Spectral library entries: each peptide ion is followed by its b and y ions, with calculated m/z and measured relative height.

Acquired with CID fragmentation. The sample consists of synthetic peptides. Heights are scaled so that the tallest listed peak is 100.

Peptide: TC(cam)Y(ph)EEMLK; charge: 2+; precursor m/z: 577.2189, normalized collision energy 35
260.1969 6 y(2)
262.0856 15 b(2)
391.2374 8 y(3)
446.6797 1 y(6) 2+
505.1153 6 b(3)
520.2800 14 y(4)
526.6951 43 y(7) 2+
634.1578 8 b(4)
649.3225 14 y(5)
763.2004 4 b(5)
892.3522 100 y(6)
894.2409 6 b(6)
1007.3250 7 b(7)
1052.3828 5 y(7)

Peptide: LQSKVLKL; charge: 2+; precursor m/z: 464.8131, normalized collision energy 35
242.1499 50 b(2)
260.1969 22 y(2)
329.1819 6 b(3)
335.2183 3 b(6) 2+
344.2418 2 y(6) 2+
373.2809 8 y(3)
399.2658 52 b(7) 2+
408.2711 66 y(7) 2+
472.3493 4 y(4)
556.3453 57 b(5)
600.4443 8 y(5)
669.4294 42 b(6)
687.4763 100 y(6)
797.5244 10 b(7)
815.5349 8 y(7)

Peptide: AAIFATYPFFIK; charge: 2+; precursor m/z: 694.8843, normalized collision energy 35
256.1656 12 b(3)
260.1969 5 y(2)
403.2340 18 b(4)
407.2653 5 y(3)
407.7285 2 y(6) 2+
474.2711 29 b(5)
554.3337 4 y(4)
567.3051 11 y(9) 2+
575.3188 29 b(6)
623.8472 41 y(10) 2+
651.3865 100 y(5)
659.3657 6 y(11) 2+
738.3821 19 b(7)
814.4498 77 y(6)
835.4349 3 b(8)
915.4974 92 y(7)
982.5033 3 b(9)
986.5346 56 y(8)
1129.5717 5 b(10)
1133.6030 43 y(9)
1242.6558 8 b(11)
1246.6870 2 y(10)

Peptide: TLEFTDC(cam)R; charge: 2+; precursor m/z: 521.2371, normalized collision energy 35
215.1390 34 b(2)
276.1158 1 y(4) 2+
335.1496 15 y(2)
344.1816 19 b(3)
414.1713 10 y(6) 2+
450.1765 13 y(3)
470.7133 3 y(7) 2+
491.2500 11 b(4)
551.2242 23 y(4)
592.2977 4 b(5)
698.2927 51 y(5)
707.3246 7 b(6)
827.3352 100 y(6)

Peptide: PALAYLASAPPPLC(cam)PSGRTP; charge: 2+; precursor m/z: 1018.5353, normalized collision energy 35
516.2817 1 b(5)
614.3256 7 y(6)
629.3657 2 b(6)
700.4028 7 b(7)
774.3563 3 y(7)
787.4349 5 b(8)
842.4298 5 y(16) 2+
858.4720 19 b(9)
887.4404 2 y(8)
910.4798 2 b(18) 2+
955.5247 4 b(10)
961.0037 18 b(19) 2+
970.0089 3 y(19) 2+
984.4931 2 y(9)
1081.5459 4 y(10)
1178.5986 100 y(11)
1249.6357 5 y(12)
1262.7144 3 b(13)
1336.6678 6 y(13)
1407.7050 3 y(14)
1422.7450 4 b(14)
1520.7889 2 y(15)

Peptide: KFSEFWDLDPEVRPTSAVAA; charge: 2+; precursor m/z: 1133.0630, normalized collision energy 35
639.3137 2 b(5)
772.4312 6 y(8)
825.3930 4 b(6)
871.4996 13 y(9)
940.4199 14 b(7)
1003.4863 5 b(17) 2+
1053.5040 26 b(8)
1088.5391 15 b(19) 2+
1097.5950 100 y(11)
1168.5310 53 b(9)
1212.6219 11 y(12)
1325.7059 12 y(13)
1394.6263 4 b(11)
1440.7329 8 y(14)
1493.6947 4 b(12)
1626.8123 6 y(15)
1649.7958 2 b(13)
1773.8806 3 y(16)
1989.9552 1 y(18)

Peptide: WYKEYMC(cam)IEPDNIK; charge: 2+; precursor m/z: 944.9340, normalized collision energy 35
350.1499 2 b(2)
374.2398 14 y(3)
414.7267 2 y(7) 2+
478.2449 7 b(3)
489.2667 12 y(4)
494.7420 5 y(8) 2+
560.2623 7 y(9) 2+
586.3195 86 y(5)
587.7567 19 b(8) 2+
607.2875 28 b(4)
641.7939 7 y(10) 2+
652.2780 7 b(9) 2+
700.8043 9 b(10) 2+
706.3152 9 y(11) 2+
715.3621 40 y(6)
758.3178 16 b(11) 2+
770.3508 65 b(5)
815.3392 12 b(12) 2+
828.4462 9 y(7)
851.8944 21 y(13) 2+
871.8813 21 b(13) 2+
901.3913 100 b(6)
988.4768 44 y(8)
1061.4220 7 b(7)
1119.5173 47 y(9)
1174.5060 33 b(8)
1282.5806 51 y(10)
1303.5486 58 b(9)
1411.6232 42 y(11)
1515.6283 14 b(11)
1539.7181 12 y(12)
1629.6713 5 b(12)
1742.7552 9 b(13)

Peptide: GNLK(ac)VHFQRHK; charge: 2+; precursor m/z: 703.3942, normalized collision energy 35
277.6685 1 b(5) 2+
284.1717 13 y(2)
285.1557 16 b(3)
358.2036 1 y(5) 2+
419.7321 3 b(7) 2+
426.7330 6 y(6) 2+
440.2728 25 y(3)
455.2613 23 b(4)
476.2672 5 y(7) 2+
483.7614 3 b(8) 2+
554.3297 29 b(5)
561.3199 34 y(8) 2+
568.3314 37 y(4)
617.8620 27 y(9) 2+
630.3414 95 b(10) 2+
674.8835 39 y(10) 2+
691.3886 43 b(6)
715.3998 42 y(5)
838.4570 57 b(7)
852.4587 100 y(6)
951.5272 45 y(7)
966.5156 25 b(8)
1121.6327 11 y(8)
1122.6167 37 b(9)
1259.6757 16 b(10)

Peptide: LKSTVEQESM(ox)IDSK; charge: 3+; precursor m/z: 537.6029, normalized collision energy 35
175.0895 2 y(3) 2+
234.1448 36 y(2)
242.1863 21 b(2)
305.1493 2 y(5) 2+
329.2183 10 b(3)
349.1718 39 y(3)
393.7214 22 b(7) 2+
413.1866 4 y(7) 2+
430.2660 5 b(4)
458.2427 48 b(8) 2+
462.2558 27 y(4)
477.2159 41 y(8) 2+
501.7588 13 b(9) 2+
529.3344 53 b(5)
575.2764 19 b(10) 2+
591.2714 6 y(10) 2+
609.2913 30 y(5)
631.8185 11 b(11) 2+
641.7952 4 y(11) 2+
658.3770 35 b(6)
685.3112 36 y(12) 2+
689.3320 100 b(12) 2+
696.3232 82 y(6)
732.8480 12 b(13) 2+
749.3587 11 y(13) 2+
786.4356 8 b(7)
825.3658 46 y(7)
915.4782 11 b(8)
953.4244 9 y(8)
1002.5102 2 b(9)
1082.4670 2 y(9)

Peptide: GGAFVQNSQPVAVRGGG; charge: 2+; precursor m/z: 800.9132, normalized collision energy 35
333.1557 3 b(4)
346.1833 21 y(4)
432.2242 5 b(5)
445.2518 17 y(5)
516.2889 40 y(6)
560.2827 3 b(6)
585.3047 4 y(12) 2+
615.3573 4 y(7)
634.8389 7 y(13) 2+
674.3256 5 b(7)
706.3757 17 b(14) 2+
708.3731 13 y(14) 2+
712.4100 100 y(8)
734.8864 7 b(15) 2+
743.8917 12 y(15) 2+
761.3577 6 b(8)
763.3972 7 b(16) 2+
772.4024 2 y(16) 2+
840.4686 11 y(9)
889.4163 39 b(9)
927.5007 16 y(10)
1041.5436 19 y(11)
1085.5375 20 b(11)
1156.5746 11 b(12)
1169.6022 19 y(12)
1255.6429 26 b(13)
1268.6705 5 y(13)